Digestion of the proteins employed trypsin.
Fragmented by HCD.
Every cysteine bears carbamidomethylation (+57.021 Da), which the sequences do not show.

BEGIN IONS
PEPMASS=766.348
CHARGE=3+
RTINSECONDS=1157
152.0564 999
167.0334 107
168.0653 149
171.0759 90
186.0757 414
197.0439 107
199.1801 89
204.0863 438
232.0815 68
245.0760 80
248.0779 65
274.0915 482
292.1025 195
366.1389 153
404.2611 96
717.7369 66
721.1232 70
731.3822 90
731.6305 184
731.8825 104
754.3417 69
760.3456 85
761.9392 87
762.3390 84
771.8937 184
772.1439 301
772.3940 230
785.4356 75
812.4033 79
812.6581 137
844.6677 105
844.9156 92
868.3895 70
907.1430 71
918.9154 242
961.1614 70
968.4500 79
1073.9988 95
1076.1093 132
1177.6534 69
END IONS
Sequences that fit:
- DEGEGAAGAGDHKDPSLGAGEAASK 0.60
- anything else 0.40
Observed mass: 2296.022 Da
Explained peaks:
b2+ 245.0760
p-H2O+++ 760.3456
b19++ 868.3895